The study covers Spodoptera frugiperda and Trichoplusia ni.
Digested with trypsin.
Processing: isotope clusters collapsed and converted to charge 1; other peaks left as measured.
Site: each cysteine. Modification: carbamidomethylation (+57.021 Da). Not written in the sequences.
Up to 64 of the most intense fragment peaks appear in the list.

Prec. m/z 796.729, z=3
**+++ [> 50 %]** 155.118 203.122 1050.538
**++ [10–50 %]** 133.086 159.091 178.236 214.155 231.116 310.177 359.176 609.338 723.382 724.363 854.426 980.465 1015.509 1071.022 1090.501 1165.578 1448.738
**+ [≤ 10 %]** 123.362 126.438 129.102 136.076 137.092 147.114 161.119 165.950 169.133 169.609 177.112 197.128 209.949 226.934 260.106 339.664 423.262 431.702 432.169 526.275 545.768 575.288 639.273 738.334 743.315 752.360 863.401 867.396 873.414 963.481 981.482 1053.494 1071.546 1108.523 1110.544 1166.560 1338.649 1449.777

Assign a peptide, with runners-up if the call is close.
VMQIESDHGLIDPVMNWLYK - 99%

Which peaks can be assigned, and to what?
1050.538 y8, 203.122 a2, 854.426 y6, 310.177 y2, 231.116 b2, 359.176 b3, 1165.578 y9, 159.091 immonium W, 1015.509 y17++, 609.338 y4, 1071.022 y18-NH3++, 723.382 y5, 1448.738 y12, 423.262 y3, 1338.649 b12, 197.128 int(PV), 1110.544 b10, 260.106 int(MQ), 147.114 y1, 432.169 int(MNW), 169.133 int(PV-CO), 129.102 y1-H2O, 136.076 immonium Y

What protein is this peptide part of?
MMS19 nucleotide excision repair protein (LOC113505769, A0A7E5WW46, Trichoplusia ni), residues 581 to 600.

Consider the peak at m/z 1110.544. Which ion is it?
m/z 1110.544 corresponds to b10, i.e. the first 10 residues (VMQIESDHGL), charge 1+.

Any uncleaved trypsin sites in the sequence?
It has none.

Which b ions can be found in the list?
b2, b3, b10 and b12.